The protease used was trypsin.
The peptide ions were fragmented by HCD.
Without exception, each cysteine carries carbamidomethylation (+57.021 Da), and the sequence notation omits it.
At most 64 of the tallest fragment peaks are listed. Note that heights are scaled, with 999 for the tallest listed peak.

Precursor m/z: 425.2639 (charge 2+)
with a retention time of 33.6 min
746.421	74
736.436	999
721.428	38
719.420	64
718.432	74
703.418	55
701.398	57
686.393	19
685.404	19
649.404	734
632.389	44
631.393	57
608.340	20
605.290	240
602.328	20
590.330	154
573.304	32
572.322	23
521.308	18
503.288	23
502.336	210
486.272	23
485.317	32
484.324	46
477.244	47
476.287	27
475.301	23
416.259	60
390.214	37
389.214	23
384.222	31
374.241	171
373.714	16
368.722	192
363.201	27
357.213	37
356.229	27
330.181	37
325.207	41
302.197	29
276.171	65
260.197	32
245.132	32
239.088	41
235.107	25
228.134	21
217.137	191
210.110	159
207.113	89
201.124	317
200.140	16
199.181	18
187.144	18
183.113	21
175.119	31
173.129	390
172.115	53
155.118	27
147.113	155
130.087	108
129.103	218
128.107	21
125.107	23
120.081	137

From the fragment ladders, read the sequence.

The 2+ precursor at m/z 425.2639 corresponds to a neutral mass of 848.513 Da.

y ions, from the C-terminus, starting at water plus a proton (19.018):
y1 147.113: +128.095 = K
y2 260.197: +113.084 = L/I
y3 374.241: +114.044 = N
y4 502.336: +128.095 = K
y5 649.404: +147.068 = F
y6 736.436: +87.032 = S
Gap from the last y ion to MH+: 113.08 = L/I

b ladder, starting at 1.007 for a proton, read from the N-terminus:
b2 201.124: +200.117 = a gap that could be L/I + S, or T + V
b4 476.287: +275.163 = a gap that could be F + K
b5 590.330: +114.043 = N
b6 703.418: +113.088 = L/I
Step from the final b ion to the whole peptide (MH+ - H2O): 128.09 = K

Matched peptide: ISFKNLK. Calculated mass: 848.512 Da. These steps cannot tell L from I.

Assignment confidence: 99%
Assigned peaks: 120.081 = Imm-F | 129.103 = y1-18 | 130.087 = y1-17 | 147.113 = y1 | 173.129 = a2 | 183.113 = b2-18 | 200.140 = int. NL-28 | 201.124 = b2 | 207.113 = int. SF-28 | 228.134 = int. NL | 235.107 = int. SF | 260.197 = y2 | 276.171 = int. FK | 325.207 = y5^2+ | 330.181 = b3-18 | 356.229 = y3-18 | 357.213 = y3-17 | 363.201 = int. SFK | 368.722 = y6^2+ | 374.241 = y3 | 390.214 = int. FKN | 416.259 = precursor-18^2+ | 476.287 = b4 | 477.244 = int. SFKN | 484.324 = y4-18 | 502.336 = y4 | 572.322 = b5-18 | 573.304 = b5-17 | 590.330 = b5 | 649.404 = y5 | 685.404 = b6-18 | 686.393 = b6-17 | 703.418 = b6 | 718.432 = y6-18 | 736.436 = y6